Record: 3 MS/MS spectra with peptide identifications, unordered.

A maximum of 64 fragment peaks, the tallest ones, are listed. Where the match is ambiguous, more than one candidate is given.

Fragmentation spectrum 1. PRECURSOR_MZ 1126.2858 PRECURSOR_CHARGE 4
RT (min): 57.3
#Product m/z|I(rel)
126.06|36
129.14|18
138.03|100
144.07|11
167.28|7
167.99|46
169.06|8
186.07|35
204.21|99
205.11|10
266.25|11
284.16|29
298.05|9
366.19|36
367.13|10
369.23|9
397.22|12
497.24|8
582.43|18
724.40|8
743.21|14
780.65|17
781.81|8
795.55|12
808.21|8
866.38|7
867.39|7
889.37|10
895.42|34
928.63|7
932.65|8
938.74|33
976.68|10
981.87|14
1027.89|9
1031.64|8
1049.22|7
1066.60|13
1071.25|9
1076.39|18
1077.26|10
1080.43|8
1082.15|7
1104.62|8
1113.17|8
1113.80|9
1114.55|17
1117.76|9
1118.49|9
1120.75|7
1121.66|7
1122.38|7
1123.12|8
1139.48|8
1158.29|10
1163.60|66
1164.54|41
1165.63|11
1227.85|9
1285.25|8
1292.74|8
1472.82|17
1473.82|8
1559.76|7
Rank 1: LKEC[Carbamidomethyl]C[Carbamidomethyl]EKPLLEKSHC[Carbamidomethyl]IAEVENDEMPADLPSLAADFVESK
Conf.: fairly confident, 90%
Assignments: 129.14: y1-H2O, 186.07: b3²⁺, 266.25: b4²⁺, 582.43: y11²⁺, 724.40: y6, 780.65: y15²⁺, 795.55: y7, 866.38: y8, 895.42: b22³⁺, 981.87: b24³⁺, 1049.22: b17²⁺, 1066.60: y10, 1076.39: b27³⁺, 1113.80: b18²⁺, 1139.48: y21²⁺, 1163.60: y11, 1164.54: y11 M+1, 1227.85: b20²⁺, 1559.76: y15

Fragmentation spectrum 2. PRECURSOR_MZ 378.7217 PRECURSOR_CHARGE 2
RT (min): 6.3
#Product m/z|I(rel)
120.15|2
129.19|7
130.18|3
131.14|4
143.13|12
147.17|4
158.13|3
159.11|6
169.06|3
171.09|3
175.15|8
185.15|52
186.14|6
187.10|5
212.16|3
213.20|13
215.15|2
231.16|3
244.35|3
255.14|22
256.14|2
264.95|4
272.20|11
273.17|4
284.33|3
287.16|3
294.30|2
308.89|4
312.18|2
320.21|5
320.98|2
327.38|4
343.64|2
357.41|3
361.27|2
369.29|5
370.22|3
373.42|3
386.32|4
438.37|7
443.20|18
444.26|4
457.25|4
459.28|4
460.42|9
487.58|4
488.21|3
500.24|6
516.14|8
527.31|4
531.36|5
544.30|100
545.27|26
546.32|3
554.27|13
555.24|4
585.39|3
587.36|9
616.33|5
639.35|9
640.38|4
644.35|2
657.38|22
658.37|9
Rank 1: VLTGNPR
Conf.: fairly confident, 95%
Assignments: 158.13: y1-NH3, 175.15: y1, 185.15: a2, 213.20: b2, 255.14: y2-NH3, 272.20: y2, 386.32: y3, 443.20: y4, 444.26: y4 M+1, 527.31: y5-NH3, 544.30: y5, 545.27: y5 M+1, 639.35: y6-H2O, 657.38: y6, 658.37: y6 M+1

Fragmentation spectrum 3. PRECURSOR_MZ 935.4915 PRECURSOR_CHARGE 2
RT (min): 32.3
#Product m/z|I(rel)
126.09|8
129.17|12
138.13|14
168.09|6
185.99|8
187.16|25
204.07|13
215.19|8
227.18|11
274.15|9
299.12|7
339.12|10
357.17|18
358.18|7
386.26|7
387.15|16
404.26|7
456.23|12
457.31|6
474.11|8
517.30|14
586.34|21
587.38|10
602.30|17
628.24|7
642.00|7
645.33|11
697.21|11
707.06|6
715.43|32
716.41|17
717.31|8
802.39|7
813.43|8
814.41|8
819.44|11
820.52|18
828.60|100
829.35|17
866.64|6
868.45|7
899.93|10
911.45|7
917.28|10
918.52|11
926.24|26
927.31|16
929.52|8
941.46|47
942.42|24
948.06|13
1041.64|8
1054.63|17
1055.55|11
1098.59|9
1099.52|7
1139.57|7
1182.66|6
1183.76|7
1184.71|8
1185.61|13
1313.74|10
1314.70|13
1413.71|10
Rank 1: TLPEC[Carbamidomethyl]SKLPNNVLQEK
Conf.: confident, 98%
Assignments: 129.17: y1-H2O, 187.16: a2, 215.19: b2, 386.26: y3-H2O, 387.15: y3-NH3, 404.26: y3, 517.30: y4, 715.43: y12²⁺, 828.60: y14²⁺, 911.45: b8-H2O, 929.52: b8, 941.46: y8, 942.42: y8 M+1, 1054.63: y9, 1055.55: y9 M+1, 1182.66: y10

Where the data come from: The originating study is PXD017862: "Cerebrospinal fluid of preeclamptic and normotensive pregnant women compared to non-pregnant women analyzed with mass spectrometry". The sample was taken from Homo sapiens. Conditions of this sample: material: cerebrospinal fluid; clinical group: non-pregnant. The enzyme used for digestion was trypsin. Recorded with HCD fragmentation (instrument: Orbitrap Fusion Lumos). Expect fragment mass errors of up to 0.5 m/z.